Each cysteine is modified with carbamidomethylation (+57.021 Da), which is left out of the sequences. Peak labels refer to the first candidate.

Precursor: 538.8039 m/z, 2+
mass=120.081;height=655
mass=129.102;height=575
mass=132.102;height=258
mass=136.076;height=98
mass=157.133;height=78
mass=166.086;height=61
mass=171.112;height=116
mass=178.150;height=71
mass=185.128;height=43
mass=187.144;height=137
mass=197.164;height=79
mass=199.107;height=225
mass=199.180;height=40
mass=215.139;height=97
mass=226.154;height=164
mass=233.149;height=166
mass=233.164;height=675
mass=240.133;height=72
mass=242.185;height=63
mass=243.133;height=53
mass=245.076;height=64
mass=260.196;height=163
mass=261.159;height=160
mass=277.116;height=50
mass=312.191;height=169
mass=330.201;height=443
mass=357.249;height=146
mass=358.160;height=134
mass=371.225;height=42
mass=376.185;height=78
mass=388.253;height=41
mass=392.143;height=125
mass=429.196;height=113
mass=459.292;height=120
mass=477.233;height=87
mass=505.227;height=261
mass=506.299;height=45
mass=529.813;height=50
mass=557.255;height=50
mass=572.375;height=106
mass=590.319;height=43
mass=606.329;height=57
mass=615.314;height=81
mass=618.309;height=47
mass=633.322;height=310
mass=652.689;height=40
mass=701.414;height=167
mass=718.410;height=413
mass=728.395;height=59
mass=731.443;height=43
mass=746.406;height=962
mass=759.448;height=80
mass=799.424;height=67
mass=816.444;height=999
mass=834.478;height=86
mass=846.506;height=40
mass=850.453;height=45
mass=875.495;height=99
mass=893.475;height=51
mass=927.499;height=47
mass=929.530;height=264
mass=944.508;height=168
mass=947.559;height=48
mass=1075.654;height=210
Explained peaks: 816.444 y7, 233.164 a2, 120.081 immonium F, 929.530 y8, 505.227 b4, 132.102 y1, 701.414 y6, 260.196 y2, 261.159 b2, 358.160 internal LDE, 459.292 y4, 429.196 internal DELA, 572.375 y5, 477.233 a4, 376.185 b3, 799.424 y7-17, 242.185 y2-18, 927.499 b8-18, 618.309 b5, 590.319 a5, 371.225 y3-17, 388.253 y3
Rank 1: FLDELAQKL
Estimated confidence: almost certain, 99%
Calculated monoisotopic mass: 1075.5914 Da; Matched intensity: 43%; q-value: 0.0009; Measured neutral mass: 1075.593 Da; Residues the ladder does not order: none

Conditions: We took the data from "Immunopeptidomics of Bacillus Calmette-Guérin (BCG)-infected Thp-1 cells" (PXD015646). PMA-differentiated THP-1 cells infected with BCG-GFP; lysis, immunoprecipitation with W6/32 (HLA class I), acid elution, RP-HPLC cleanup into two pooled fractions (odd/even); nanoLC-MS/MS on Orbitrap Fusion Lumos, HCD, searched with no enzyme specificity. Sample conditions: organism: Homo sapiens infected with Mycobacterium bovis BCG; strain: THP-1; material: macrophage-like cells (PMA-differentiated); treatment: infection with BCG-GFP; extract: HLA class I-bound peptides (W6/32 immunoprecipitation); fraction: pooled odd HPLC fractions. No enzymatic digestion preceded the measurement of these peptides. These spectra were measured on Orbitrap Fusion Lumos.